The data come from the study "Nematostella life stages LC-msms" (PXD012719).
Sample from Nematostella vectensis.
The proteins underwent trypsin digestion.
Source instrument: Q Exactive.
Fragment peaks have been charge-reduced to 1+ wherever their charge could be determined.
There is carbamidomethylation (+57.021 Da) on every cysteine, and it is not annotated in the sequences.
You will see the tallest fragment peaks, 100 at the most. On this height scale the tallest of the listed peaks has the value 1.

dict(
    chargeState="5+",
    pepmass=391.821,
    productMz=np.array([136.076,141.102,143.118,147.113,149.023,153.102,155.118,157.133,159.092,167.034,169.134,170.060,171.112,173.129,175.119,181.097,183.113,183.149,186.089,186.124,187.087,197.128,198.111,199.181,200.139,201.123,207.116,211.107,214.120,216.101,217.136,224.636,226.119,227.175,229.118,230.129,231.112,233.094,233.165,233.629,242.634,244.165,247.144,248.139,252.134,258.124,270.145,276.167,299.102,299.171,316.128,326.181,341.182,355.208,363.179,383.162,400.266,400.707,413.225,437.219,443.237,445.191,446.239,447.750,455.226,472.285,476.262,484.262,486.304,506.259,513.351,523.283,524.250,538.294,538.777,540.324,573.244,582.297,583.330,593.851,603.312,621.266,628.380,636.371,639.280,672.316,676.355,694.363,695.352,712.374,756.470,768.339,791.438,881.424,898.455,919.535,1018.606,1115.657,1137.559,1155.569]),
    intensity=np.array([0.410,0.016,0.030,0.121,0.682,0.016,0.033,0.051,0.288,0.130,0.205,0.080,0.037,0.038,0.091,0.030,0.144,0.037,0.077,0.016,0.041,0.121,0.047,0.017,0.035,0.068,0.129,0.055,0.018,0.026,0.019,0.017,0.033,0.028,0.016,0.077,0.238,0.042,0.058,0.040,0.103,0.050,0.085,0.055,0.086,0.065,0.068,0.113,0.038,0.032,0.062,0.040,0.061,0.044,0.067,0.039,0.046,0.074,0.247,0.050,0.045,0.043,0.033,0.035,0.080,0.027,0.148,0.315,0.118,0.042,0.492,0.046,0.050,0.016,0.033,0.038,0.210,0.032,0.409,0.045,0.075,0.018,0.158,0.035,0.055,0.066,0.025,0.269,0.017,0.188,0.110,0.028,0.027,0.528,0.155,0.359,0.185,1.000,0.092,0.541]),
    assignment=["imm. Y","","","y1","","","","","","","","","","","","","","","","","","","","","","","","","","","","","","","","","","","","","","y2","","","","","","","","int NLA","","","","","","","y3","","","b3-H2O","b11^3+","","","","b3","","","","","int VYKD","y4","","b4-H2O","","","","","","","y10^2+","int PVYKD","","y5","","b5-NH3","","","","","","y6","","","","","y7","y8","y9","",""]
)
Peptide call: KYYSNLAPVYKDLRPK (very strong)
Calculated monoisotopic mass: 1954.0676 Da; Intensity explained: 30%; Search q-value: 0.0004; Observed mass: 1954.069 Da